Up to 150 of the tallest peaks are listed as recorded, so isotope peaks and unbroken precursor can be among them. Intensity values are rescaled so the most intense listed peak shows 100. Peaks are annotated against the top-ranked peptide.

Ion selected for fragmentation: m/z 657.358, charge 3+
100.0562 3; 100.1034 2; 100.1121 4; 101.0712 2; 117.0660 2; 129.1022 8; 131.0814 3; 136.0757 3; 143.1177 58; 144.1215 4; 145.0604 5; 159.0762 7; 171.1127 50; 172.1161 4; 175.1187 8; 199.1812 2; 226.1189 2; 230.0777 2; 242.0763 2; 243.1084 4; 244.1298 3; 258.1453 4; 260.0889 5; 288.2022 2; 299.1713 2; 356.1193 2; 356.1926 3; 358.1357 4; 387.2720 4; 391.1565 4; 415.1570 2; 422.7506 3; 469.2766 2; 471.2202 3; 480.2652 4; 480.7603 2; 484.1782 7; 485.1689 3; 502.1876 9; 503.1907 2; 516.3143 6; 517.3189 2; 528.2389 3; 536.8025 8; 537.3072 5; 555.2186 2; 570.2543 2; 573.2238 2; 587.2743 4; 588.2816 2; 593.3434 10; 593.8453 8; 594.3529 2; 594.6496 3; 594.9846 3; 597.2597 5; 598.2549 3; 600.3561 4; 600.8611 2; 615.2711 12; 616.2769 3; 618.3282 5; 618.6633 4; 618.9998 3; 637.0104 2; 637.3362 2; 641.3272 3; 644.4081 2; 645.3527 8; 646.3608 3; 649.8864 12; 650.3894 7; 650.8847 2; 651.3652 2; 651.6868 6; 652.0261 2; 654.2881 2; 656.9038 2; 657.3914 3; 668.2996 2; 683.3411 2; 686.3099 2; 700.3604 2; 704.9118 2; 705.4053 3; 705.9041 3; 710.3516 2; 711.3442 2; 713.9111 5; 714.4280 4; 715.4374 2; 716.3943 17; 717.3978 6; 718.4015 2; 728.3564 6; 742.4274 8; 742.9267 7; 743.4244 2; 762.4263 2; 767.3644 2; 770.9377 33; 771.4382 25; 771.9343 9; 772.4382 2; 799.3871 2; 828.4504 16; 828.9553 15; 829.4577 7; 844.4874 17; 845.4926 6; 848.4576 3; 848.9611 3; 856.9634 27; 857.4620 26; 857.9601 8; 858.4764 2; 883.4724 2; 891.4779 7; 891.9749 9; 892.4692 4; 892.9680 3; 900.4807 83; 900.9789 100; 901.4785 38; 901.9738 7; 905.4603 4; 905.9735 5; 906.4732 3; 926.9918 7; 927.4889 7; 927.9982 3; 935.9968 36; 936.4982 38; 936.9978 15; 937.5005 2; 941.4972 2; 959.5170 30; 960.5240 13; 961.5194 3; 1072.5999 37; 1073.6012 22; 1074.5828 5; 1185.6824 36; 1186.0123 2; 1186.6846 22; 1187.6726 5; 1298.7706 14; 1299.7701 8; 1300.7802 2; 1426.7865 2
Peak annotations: {"101.0712": "Imm-Q", "117.0660": "SG-CO internal", "131.0814": "AS-CO internal", "143.1177": "a2", "144.1215": "a2 13C", "145.0604": "SG internal", "159.0762": "AS internal", "171.1127": "b2", "172.1161": "b2 13C", "175.1187": "y1", "230.0777": "GDG internal", "242.0763": "SGD-H2O internal", "243.1084": "GGQ internal", "244.1298": "DK internal", "258.1453": "b3", "260.0889": "SGD internal", "288.2022": "y2", "299.1713": "GQI internal", "356.1926": "GGQI internal", "358.1357": "DGGQ internal", "387.2720": "y3", "422.7506": "y7++", "480.2652": "y8++", "516.3143": "y4", "517.3189": "y4 13C", "536.8025": "y9++", "537.3072": "y9++ 13C", "593.3434": "y10++", "593.8453": "y10++ 13C", "645.3527": "y5", "646.3608": "y5 13C", "649.8864": "y11++", "650.3894": "y11++ 13C", "651.6868": "parent-NH3+++", "652.0261": "parent-NH3+++ 13C", "654.2881": "b8-H2O", "704.9118": "y12-H2O++", "705.4053": "y12-NH3++", "705.9041": "y12-NH3++ 13C", "713.9111": "y12++", "716.3943": "y6", "717.3978": "y6 13C", "718.4015": "y6 13C2", "742.4274": "y13++", "742.9267": "y13++ 13C", "743.4244": "y13++ 13C2", "762.4263": "y14-NH3++", "767.3644": "b9-H2O", "770.9377": "y14++", "771.4382": "y14++ 13C", "771.9343": "y14++ 13C2", "772.4382": "y14++ 13C3", "828.4504": "y15++", "828.9553": "y15++ 13C", "829.4577": "y15++ 13C2", "844.4874": "y7", "845.4926": "y7 13C", "848.4576": "y16-NH3++", "848.9611": "y16-NH3++ 13C", "856.9634": "y16++", "857.4620": "y16++ 13C", "857.9601": "y16++ 13C2", "891.4779": "y17-H2O++", "891.9749": "y17-NH3++", "892.4692": "y17-NH3++ 13C", "892.9680": "y17-NH3++ 13C2", "900.4807": "y17++", "900.9789": "y17++ 13C", "901.4785": "y17++ 13C2", "901.9738": "y17++ 13C3", "926.9918": "y18-H2O++", "927.4889": "y18-H2O++ 13C", "927.9982": "y18-H2O++ 13C2", "935.9968": "y18++", "936.4982": "y18++ 13C", "936.9978": "y18++ 13C2", "937.5005": "y18++ 13C3", "941.4972": "y8-H2O", "959.5170": "y8", "960.5240": "y8 13C", "961.5194": "y8 13C2", "1072.5999": "y9", "1073.6012": "y9 13C", "1185.6824": "y10", "1186.6846": "y10 13C", "1298.7706": "y11", "1299.7701": "y11 13C", "1300.7802": "y11 13C2"}
Top hit: VASGDGGQIIIDKAEEVLR
Confidence: 99%
Formula: C84H144N24O30
Calculated mass: 1969.0480 Da
Protein: ROK family protein (Amuc_0590, B2UPF0)
Protein positions: 409-427
Organism: Akkermansia muciniphila
Precursor neutral mass: 1969.052 Da
Order not shown by the fragments: none

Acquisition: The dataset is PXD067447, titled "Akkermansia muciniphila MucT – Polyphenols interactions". Source organism: Akkermansia muciniphila ATCC BAA-835. Sample details: strain: MucT (ATCC BAA-835); material: cells; medium: basal medium; treatment: vehicle control; time: 21 h. The proteins were cleaved with trypsin. Peptides were fragmented with HCD and the spectra were recorded on Orbitrap Exploris 480.